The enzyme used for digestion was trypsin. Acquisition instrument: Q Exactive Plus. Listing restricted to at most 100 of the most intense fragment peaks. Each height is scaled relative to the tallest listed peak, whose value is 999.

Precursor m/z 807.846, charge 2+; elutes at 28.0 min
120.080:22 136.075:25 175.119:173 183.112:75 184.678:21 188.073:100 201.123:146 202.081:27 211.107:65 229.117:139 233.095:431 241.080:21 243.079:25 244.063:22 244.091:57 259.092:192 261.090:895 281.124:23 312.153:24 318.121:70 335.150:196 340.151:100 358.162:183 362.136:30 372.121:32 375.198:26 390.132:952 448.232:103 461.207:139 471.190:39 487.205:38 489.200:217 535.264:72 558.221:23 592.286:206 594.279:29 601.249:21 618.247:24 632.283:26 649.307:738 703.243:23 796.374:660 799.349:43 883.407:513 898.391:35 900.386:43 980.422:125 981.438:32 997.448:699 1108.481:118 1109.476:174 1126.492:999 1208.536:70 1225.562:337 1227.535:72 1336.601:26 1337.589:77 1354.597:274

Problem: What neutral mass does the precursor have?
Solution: Applying (m/z − 1.00728) × 2 yields 1613.677 Da.

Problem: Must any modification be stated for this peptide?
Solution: Yes. What should be reported: carbamidomethylation on C13.

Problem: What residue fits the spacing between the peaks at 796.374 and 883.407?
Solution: Measured gap 87.033 versus residue mass 87.032: a match to serine (S).

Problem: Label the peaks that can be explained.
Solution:
y1 +R	175.119
y2 +C(+57.02)	335.150
y3 +I	448.232
y4 +S	535.264
y5 +G	592.286
y6 +G	649.307
y7 +F	796.374
y8 +S	883.407
y9 +N	997.448
y10 +E	1126.492
y11 +V	1225.562
y12 +E	1354.597
b2 +ME	261.090
b3 +E	390.132
b4 +V	489.200
b5 +E	618.247
y2-NH3	318.121
y6-NH3	632.283
y9-NH3	980.422
y10-H2O	1108.481
y11-NH3	1208.536
y12-H2O	1336.601
b2-H2O	243.079
b3-H2O	372.121
b4-H2O	471.190
a2	233.095
a3	362.136
a4	461.207
internal-SI-H2O	183.112
internal-SI	201.123
internal-NS	202.081
internal-EV-H2O	211.107
internal-EV	229.117
internal-EE-H2O	241.080
internal-EN	244.091
internal-EE	259.092
internal-EEV-H2O	340.151
internal-EEV	358.162
internal-EEVE	487.205
F immonium	120.080

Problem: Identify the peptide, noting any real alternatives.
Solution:
  MEEVENSFGGSIC(+57.02)R - near certain, 99%